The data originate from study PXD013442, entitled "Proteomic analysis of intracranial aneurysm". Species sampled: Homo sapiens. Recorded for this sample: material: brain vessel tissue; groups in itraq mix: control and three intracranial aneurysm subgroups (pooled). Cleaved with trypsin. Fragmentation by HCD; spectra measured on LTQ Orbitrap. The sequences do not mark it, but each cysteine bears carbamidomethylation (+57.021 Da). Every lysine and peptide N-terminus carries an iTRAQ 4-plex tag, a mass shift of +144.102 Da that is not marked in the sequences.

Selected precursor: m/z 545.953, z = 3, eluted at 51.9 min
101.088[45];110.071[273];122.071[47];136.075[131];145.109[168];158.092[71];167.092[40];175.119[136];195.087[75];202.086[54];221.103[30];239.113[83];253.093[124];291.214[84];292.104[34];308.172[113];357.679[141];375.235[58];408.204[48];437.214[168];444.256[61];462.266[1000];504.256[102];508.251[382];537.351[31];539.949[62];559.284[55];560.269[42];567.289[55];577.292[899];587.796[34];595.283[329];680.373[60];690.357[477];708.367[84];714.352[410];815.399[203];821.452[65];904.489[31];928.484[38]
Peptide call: YEASILTHDSSIR
Match confidence: high
Mods: only the fixed ones; Intensity explained: 92%; Bond coverage: 11 of 12; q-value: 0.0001; Species: Homo sapiens; Observed mass: 1634.837 Da; Order taken from the database: S11-I12
Peaks accounted for: 110.07 (imm. H) | 136.08 (imm. Y) | 145.11 (cleaved tag) | 158.09 (y1-NH3) | 175.12 (y1) | 221.10 (internal TH-H2O) | 239.11 (internal TH) | 253.09 (internal HD) | 308.17 (b1) | 357.68 (y6^2) | 375.24 (y3) | 408.20 (y7^2) | 437.21 (b2) | 444.26 (y4-H2O) | 462.27 (y4) | 508.25 (b3) | 539.95 (prec-H2O^3) | 559.28 (y5-H2O) | 560.27 (y5-NH3) | 567.29 (a4) | 577.29 (y5) | 587.80 (b9^2) | 595.28 (b4) | 680.37 (a5) | 690.36 (b5-H2O) | 708.37 (b5) | 714.35 (y6) | 815.40 (y7) | 821.45 (b6) | 904.49 (b7-H2O) | 928.48 (y8)